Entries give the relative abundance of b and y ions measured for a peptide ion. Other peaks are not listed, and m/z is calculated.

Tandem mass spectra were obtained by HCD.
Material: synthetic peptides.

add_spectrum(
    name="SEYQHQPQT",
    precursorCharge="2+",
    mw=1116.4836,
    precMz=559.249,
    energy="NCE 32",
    masses=[120.0655, 217.0819, 248.1241, 345.1768, 380.1452, 387.1643, 435.6907, 451.2118, 473.2354, 499.7200, 610.2944, 645.2627, 738.3529, 773.3213, 870.3741, 901.4163, 998.4326],
    heights=[196, 999, 66, 263, 100, 132, 124, 47, 33, 50, 145, 152, 35, 738, 56, 234, 78],
    assignment=["y1", "b2", "y2", "y3", "b3", "b6(2+)", "b7(2+)", "y7(2+)", "y4", "b8(2+)", "y5", "b5", "y6", "b6", "b7", "y7", "b8"]
)

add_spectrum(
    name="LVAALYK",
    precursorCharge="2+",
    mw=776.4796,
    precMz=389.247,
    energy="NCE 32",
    masses=[147.1128, 213.1598, 284.1969, 310.1761, 355.2340, 423.2602, 494.2973, 565.3344, 631.3813, 664.4028],
    heights=[335, 276, 39, 999, 89, 272, 208, 912, 9, 297],
    assignment=["y1", "b2", "b3", "y2", "b4", "y3", "y4", "y5", "b6", "y6"]
)

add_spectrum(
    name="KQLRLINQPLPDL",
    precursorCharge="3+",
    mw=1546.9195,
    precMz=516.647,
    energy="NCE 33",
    masses=[132.1019, 247.1288, 257.1608, 263.6766, 320.2187, 344.1816, 370.2449, 376.7607, 433.7822, 457.2657, 497.8115, 526.3460, 546.3378, 602.8799, 639.4301, 651.4062, 708.9197, 752.5141, 866.5571, 994.6156, 1091.6683],
    heights=[314, 194, 10, 1, 4, 999, 9, 16, 87, 6, 819, 12, 405, 181, 9, 5, 31, 24, 49, 124, 2],
    assignment=["y1", "y2", "b2", "b4(2+)", "b5(2+)", "y3", "b3", "b6(2+)", "b7(2+)", "y4", "b8(2+)", "b4", "b9(2+)", "b10(2+)", "b5", "b11(2+)", "b12(2+)", "b6", "b7", "b8", "b9"]
)

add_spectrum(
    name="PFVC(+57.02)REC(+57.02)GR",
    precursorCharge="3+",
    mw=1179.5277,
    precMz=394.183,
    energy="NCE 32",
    masses=[175.1190, 232.1404, 245.1284, 339.1610, 392.1711, 419.1764, 468.7105, 521.2137, 542.2448, 677.3148],
    heights=[423, 23, 59, 30, 65, 89, 430, 138, 999, 13],
    assignment=["y1", "y2", "b2", "y5(2+)", "y3", "y6(2+)", "y7(2+)", "y4", "y8(2+)", "y5"]
)

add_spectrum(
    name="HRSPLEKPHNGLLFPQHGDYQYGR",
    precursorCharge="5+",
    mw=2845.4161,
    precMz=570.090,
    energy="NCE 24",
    masses=[147.5873, 175.1190, 191.1033, 232.1404, 239.6297, 294.1673, 296.1717, 360.6930, 361.5333, 381.1993, 395.2037, 399.5476, 407.5196, 418.5548, 424.7405, 456.2495, 456.5424, 493.9442, 494.2371, 498.2201, 523.2623, 531.9318, 541.7963, 542.9670, 562.2494, 575.3179, 588.9532, 591.3362, 598.8178, 610.7758, 618.0041, 627.3286, 634.6396, 663.6904, 666.9905, 683.8705, 684.3100, 686.3256, 709.6888, 720.3787, 721.0399, 740.4126, 740.8521, 752.7030, 775.3943, 797.3940, 801.3526, 813.9468, 818.0805, 822.7486, 825.9048, 858.3741, 882.9263, 995.4330, 1123.4916, 1220.5443],
    heights=[10, 16, 26, 28, 10, 9, 69, 37, 163, 16, 92, 216, 55, 224, 25, 779, 53, 470, 19, 307, 51, 6, 258, 382, 37, 44, 14, 19, 20, 999, 72, 51, 12, 8, 39, 217, 458, 105, 26, 27, 23, 284, 403, 50, 46, 79, 85, 255, 36, 21, 125, 276, 58, 94, 9, 26],
    assignment=["b2(2+)", "y1", "b3(2+)", "y2", "b4(2+)", "b2", "b5(2+)", "b6(2+)", "b9(3+)", "b3", "y3", "b10(3+)", "y10(3+)", "b11(3+)", "b7(2+)", "b12(3+)", "y11(3+)", "b13(3+)", "y12(3+)", "y8(2+)", "y4", "y13(3+)", "b9(2+)", "b14(3+)", "y9(2+)", "b15(3+)", "y15(3+)", "b5", "b10(2+)", "y10(2+)", "b16(3+)", "b11(2+)", "y16(3+)", "b17(3+)", "y17(3+)", "b12(2+)", "y11(2+)", "y5", "y18(3+)", "b6", "b19(3+)", "b13(2+)", "y12(2+)", "y19(3+)", "b20(3+)", "y13(2+)", "y6", "b14(2+)", "b21(3+)", "y21(3+)", "y14(2+)", "y7", "y15(2+)", "y8", "y9", "y10"]
)

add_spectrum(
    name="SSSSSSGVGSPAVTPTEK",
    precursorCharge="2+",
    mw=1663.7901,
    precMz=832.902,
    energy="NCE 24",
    masses=[147.1128, 276.1554, 436.1674, 474.2558, 575.3035, 580.2209, 679.2893, 736.3108, 823.3428, 842.4618, 929.4938, 986.5153, 991.4327, 1085.5837, 1090.5011, 1142.6052, 1191.5488, 1229.6372, 1316.6692],
    heights=[63, 49, 56, 862, 796, 77, 245, 53, 257, 688, 254, 999, 60, 101, 298, 312, 250, 201, 107],
    assignment=["y1", "y2", "b5", "y4", "y5", "b7", "b8", "b9", "b10", "y8", "y9", "y10", "b12", "y11", "b13", "y12", "b14", "y13", "y14"]
)

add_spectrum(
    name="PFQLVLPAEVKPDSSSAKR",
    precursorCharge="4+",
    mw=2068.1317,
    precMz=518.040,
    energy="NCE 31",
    masses=[175.1190, 245.1284, 318.1772, 373.1870, 374.2510, 424.2170, 425.5615, 457.9124, 461.2831, 486.2711, 488.2645, 495.6071, 537.7988, 548.3151, 585.3395, 602.3200, 635.3471, 637.8386, 686.3650, 698.4236, 742.9070, 750.3741, 792.4412, 847.4268, 848.9832, 975.5218, 1074.5902],
    heights=[87, 131, 35, 345, 25, 93, 14, 902, 25, 543, 119, 104, 60, 15, 415, 139, 92, 256, 999, 113, 120, 20, 48, 367, 19, 49, 26],
    assignment=["y1", "b2", "y6(2+)", "b3", "y3", "y8(2+)", "y12(3+)", "y13(3+)", "y4", "b4", "y9(2+)", "y14(3+)", "y10(2+)", "y5", "b5", "y11(2+)", "y6", "y12(2+)", "y13(2+)", "b6", "y14(2+)", "y7", "y15(2+)", "y8", "y16(2+)", "y9", "y10"]
)

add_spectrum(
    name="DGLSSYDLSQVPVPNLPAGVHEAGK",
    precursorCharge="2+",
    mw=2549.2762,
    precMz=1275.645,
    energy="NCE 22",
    masses=[275.1714, 373.1718, 404.2140, 541.2729, 623.2672, 697.3628, 738.2941, 851.3781, 865.4526, 907.0020, 938.4102, 964.5154, 978.5367, 1046.0471, 1066.4688, 1089.5631, 1092.5796, 1133.0791, 1165.5371, 1174.0819, 1189.6212, 1189.6324, 1202.5927, 1218.1318, 1262.5900, 1288.7008, 1361.6583, 1385.7535, 1484.8220, 1572.7540, 1612.8806, 1685.8381, 1699.9126, 1812.9967, 1928.0236],
    heights=[31, 9, 31, 72, 16, 27, 93, 97, 233, 53, 51, 30, 42, 39, 138, 32, 8, 44, 722, 16, 654, 654, 23, 164, 15, 21, 229, 999, 121, 16, 26, 60, 59, 28, 12],
    assignment=["y3", "b4", "y4", "y5", "b6", "y7", "b7", "b8", "y9", "y18(2+)", "b9", "y19(2+)", "y10", "y20(2+)", "b10", "y21(2+)", "y11", "y22(2+)", "b11", "b23(2+)", "y23(2+)", "y12", "b24(2+)", "y24(2+)", "b12", "y13", "b13", "y14", "y15", "b15", "y16", "b16", "y17", "y18", "y19"]
)

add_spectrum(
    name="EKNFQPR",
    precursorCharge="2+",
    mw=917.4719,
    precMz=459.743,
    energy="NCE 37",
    masses=[175.1190, 272.1717, 400.2303, 547.2987, 661.3416],
    heights=[573, 449, 249, 639, 999],
    assignment=["y1", "y2", "y3", "y4", "y5"]
)

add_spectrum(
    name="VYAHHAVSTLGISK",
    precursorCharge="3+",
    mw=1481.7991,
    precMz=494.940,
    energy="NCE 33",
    masses=[147.1128, 234.1448, 259.1708, 263.1390, 304.6506, 309.6947, 334.1761, 340.1692, 347.2289, 389.7034, 404.2504, 433.2194, 471.2350, 483.7432, 506.7929, 517.3344, 540.2853, 568.7960, 575.3224, 608.2939, 610.8409, 618.3821, 679.3311, 692.3726, 705.4141, 778.3995, 804.4825, 865.4315, 875.5197, 966.4792, 1012.5786, 1136.5847, 1220.6746],
    heights=[358, 999, 19, 271, 75, 11, 23, 262, 138, 91, 498, 46, 68, 37, 650, 243, 12, 61, 469, 145, 490, 159, 355, 826, 553, 105, 260, 17, 397, 18, 368, 58, 10],
    assignment=["y1", "y2", "y5(2+)", "b2", "b5(2+)", "y6(2+)", "b3", "b6(2+)", "y3", "b7(2+)", "y4", "b8(2+)", "b4", "b9(2+)", "y10(2+)", "y5", "b10(2+)", "b11(2+)", "y11(2+)", "b5", "y12(2+)", "y6", "b6", "y13(2+)", "y7", "b7", "y8", "b8", "y9", "b9", "y10", "b11", "y12"]
)

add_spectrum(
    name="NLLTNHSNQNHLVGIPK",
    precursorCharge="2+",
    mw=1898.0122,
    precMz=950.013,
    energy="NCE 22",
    masses=[228.1343, 244.1656, 341.2183, 414.2711, 442.2660, 513.3395, 556.3090, 626.4236, 637.3052, 693.3679, 693.8473, 729.3840, 743.3815, 771.8922, 779.9079, 780.3999, 828.4343, 836.4499, 876.9606, 1022.5014, 1119.6270, 1136.5443, 1206.6589, 1273.6033, 1343.7179, 1386.6873, 1485.7557, 1558.8085, 1655.8612],
    heights=[23, 229, 55, 153, 27, 68, 22, 20, 34, 75, 55, 56, 88, 244, 84, 103, 999, 81, 30, 31, 28, 28, 83, 39, 38, 62, 93, 22, 104],
    assignment=["b2", "y2", "b3", "y4", "b4", "y5", "b5", "y6", "b11(2+)", "b6", "b12(2+)", "y13(2+)", "b13(2+)", "b14(2+)", "y14(2+)", "b7", "b15(2+)", "y15(2+)", "b16(2+)", "b9", "y10", "b10", "y11", "b11", "y12", "b12", "b13", "y14", "b15"]
)

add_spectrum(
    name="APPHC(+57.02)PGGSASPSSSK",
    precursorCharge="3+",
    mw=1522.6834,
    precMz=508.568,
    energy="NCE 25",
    masses=[147.1128, 169.0972, 234.1448, 253.1345, 282.1234, 296.6505, 321.1768, 332.1690, 359.1605, 375.6851, 387.6712, 403.2088, 404.1958, 408.2089, 431.1872, 466.7058, 481.2329, 505.2617, 510.2218, 561.2482, 563.2395, 592.2937, 629.7776, 663.3308, 678.3041, 717.3137, 726.8304, 750.3629, 774.3351, 807.3843, 861.3672, 864.4058, 932.4043, 961.4585, 1019.4363, 1121.4891],
    heights=[12, 163, 9, 94, 19, 60, 14, 14, 48, 27, 40, 18, 10, 9, 106, 85, 148, 283, 48, 51, 70, 198, 19, 139, 999, 34, 109, 53, 36, 77, 48, 34, 26, 66, 18, 27],
    assignment=["y1", "b2", "y2", "y5(2+)", "b5(2+)", "y6(2+)", "y3", "y7(2+)", "b7(2+)", "y8(2+)", "b8(2+)", "b4", "y9(2+)", "y4", "b9(2+)", "b10(2+)", "y11(2+)", "y5", "b11(2+)", "y12(2+)", "b5", "y6", "y13(2+)", "y7", "y14(2+)", "b7", "y15(2+)", "y8", "b8", "y9", "b9", "y10", "b10", "y11", "b11", "y12"]
)

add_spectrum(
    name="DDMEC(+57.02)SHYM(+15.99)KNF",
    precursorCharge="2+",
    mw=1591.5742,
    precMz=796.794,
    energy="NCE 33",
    masses=[166.0863, 231.0612, 280.1292, 362.1017, 408.2242, 491.1442, 555.2595, 616.2472, 714.2549, 718.3229, 855.3818, 875.2658, 1038.3291, 1102.4445, 1185.3645],
    heights=[469, 999, 437, 725, 481, 409, 184, 197, 344, 157, 189, 425, 341, 158, 251],
    assignment=["y1", "b2", "y2", "b3", "y3", "b4", "y4", "y9(2+)", "b11(2+)", "y5", "y6", "b7", "b8", "y8", "b9"]
)